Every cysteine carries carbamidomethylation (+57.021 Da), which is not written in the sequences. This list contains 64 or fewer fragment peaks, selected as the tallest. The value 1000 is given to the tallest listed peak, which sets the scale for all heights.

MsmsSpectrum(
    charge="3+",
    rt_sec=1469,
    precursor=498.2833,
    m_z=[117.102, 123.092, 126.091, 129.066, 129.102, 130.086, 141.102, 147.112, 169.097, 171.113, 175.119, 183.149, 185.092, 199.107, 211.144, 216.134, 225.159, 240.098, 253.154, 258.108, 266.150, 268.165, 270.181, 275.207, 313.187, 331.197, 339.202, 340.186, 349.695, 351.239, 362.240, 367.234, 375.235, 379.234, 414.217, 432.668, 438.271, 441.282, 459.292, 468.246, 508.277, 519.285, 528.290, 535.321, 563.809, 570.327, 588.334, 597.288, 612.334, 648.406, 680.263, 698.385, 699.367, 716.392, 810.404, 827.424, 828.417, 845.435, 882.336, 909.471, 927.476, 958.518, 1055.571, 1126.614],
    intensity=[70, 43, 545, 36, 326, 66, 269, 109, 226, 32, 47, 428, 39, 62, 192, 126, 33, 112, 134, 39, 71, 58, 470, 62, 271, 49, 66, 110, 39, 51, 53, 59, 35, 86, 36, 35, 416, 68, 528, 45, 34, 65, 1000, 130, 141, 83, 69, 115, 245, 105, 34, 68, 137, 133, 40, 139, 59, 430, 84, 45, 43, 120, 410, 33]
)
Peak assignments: {"y(1)-H2O": 129.102, "y(1)-NH3": 130.086, "internal PA-CO": 141.102, "y(1)": 147.112, "internal PA": 169.097, "internal PI-CO": 183.149, "internal PS": 185.092, "internal PI": 211.144, "internal SK": 216.134, "internal EQ-H2O": 240.098, "b(2)-NH3": 253.154, "internal EQ": 258.108, "internal PAP": 266.150, "b(5)++": 268.165, "b(2)": 270.181, "y(2)": 275.207, "internal PSK": 313.187, "internal PIE": 340.186, "y(6)-H2O++": 349.695, "y(3)": 362.240, "b(3)": 367.234, "internal PAPI": 379.234, "y(7)-H2O++": 414.217, "b(4)": 438.271, "y(4)-H2O": 441.282, "y(4)": 459.292, "internal PIEQ": 468.246, "internal PAPIE": 508.277, "y(9)-H2O++": 519.285, "y(9)++": 528.290, "b(5)": 535.321, "y(10)++": 563.809, "y(5)-H2O": 570.327, "y(5)": 588.334, "internal PIEQE": 597.288, "y(11)++": 612.334, "b(6)": 648.406, "y(6)-H2O": 698.385, "y(6)-NH3": 699.367, "y(6)": 716.392, "y(7)-H2O": 827.424, "y(7)": 845.435, "y(8)": 958.518, "y(9)": 1055.571, "y(10)": 1126.614}
ID: [+42.0106]-VKPAPIEQEPSKK [0.99]
Error: -1.1 ppm | Intensity explained: 85% | Bond coverage: 11 of 12 | Organism: Homo sapiens | Neutral mass: 1491.828 Da | Stretches of unproven order: V1-K2

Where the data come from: Species sampled: Homo sapiens. The fragmentation method was HCD.